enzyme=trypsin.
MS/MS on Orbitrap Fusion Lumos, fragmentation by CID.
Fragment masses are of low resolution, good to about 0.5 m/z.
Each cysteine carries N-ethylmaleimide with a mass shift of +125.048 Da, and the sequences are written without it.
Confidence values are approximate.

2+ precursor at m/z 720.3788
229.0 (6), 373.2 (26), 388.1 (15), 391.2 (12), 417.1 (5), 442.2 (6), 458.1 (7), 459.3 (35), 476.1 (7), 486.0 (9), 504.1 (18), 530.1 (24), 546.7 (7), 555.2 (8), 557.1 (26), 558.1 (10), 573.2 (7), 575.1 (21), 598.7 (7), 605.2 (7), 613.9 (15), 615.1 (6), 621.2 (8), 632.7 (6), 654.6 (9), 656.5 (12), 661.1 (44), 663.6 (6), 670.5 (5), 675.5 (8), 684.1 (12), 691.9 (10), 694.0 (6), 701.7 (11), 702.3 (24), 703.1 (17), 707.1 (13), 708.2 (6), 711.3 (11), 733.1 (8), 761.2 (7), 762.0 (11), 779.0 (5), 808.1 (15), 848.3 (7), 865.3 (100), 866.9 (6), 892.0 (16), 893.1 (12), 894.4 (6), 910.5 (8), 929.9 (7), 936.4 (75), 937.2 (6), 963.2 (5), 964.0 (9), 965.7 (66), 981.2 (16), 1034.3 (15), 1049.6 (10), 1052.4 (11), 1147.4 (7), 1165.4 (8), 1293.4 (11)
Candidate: ENFLAGFMAALQK
Conf.: probable
Modified residues: none | Theoretical neutral mass: 1438.7279 Da | Share of listed intensity explained: 53% | Order not fixed by the main ion series: E1-N2, G6-F7
Peak assignments: 388.1 = y3; 459.3 = y4; 530.1 = y5; 661.1 = y6; 865.3 = y8; 936.4 = y9; 598.7 = y11++; 391.2 = b3; 504.1 = b4; 575.1 = b5; 981.2 = b9; 1052.4 = b10; 1165.4 = b11; 1293.4 = b12; 442.2 = y4-NH3; 848.3 = y8-NH3; 557.1 = b5-H2O; 761.2 = b7-H2O; 963.2 = b9-H2O; 1034.3 = b10-H2O; 1147.4 = b11-H2O; 476.1 = a4; 711.3 = p-H2O++; 937.2 = y9 isotope